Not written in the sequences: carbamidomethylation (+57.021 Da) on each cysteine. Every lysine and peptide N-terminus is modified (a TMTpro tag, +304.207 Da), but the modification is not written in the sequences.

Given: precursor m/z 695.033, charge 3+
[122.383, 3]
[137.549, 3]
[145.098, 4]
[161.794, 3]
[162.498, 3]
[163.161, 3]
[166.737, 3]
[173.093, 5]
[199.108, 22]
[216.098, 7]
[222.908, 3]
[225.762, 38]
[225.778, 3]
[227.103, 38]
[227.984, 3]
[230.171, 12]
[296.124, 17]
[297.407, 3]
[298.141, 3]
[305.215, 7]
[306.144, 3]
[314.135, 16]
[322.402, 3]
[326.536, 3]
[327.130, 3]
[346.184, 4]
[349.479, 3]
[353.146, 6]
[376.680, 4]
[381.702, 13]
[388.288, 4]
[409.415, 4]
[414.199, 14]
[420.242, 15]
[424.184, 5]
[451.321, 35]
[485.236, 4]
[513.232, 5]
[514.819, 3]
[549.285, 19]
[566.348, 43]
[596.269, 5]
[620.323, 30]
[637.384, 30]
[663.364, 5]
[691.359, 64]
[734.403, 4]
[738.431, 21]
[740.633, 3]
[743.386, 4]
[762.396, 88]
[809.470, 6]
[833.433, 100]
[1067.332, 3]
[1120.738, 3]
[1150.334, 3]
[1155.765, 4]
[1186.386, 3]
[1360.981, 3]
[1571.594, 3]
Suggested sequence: DEAAAAPESGAATADK
Certainty: secure, 99%
Modifications: only the fixed ones | Formula: C75[13C]14H145N19[15N]4O33 | Monoisotopic mass: 2082.0726 Da | Explained intensity: 75%
Assignments: y1 (451.321), y2 (566.348), y3 (637.384), y4 (738.431), y5 (809.470), b1 (420.242), b2 (549.285), b3 (620.323), b4 (691.359), b5 (762.396), b6 (833.433), a4 (663.364), a5 (734.403), internal AT-CO (145.098), internal AT (173.093), internal PE-CO (199.108), internal SGA (216.098), internal PE (227.103), internal PES-H2O (296.124), internal APE (298.141), internal PES (314.135), internal PESGAA (513.232), intact tag (305.215)

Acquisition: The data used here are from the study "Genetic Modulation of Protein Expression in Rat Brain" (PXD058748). The sample originates from Rattus norvegicus. Sample details: material: whole brain. The digest was prepared with trypsin. Instrument = Orbitrap Fusion; fragmentation = HCD.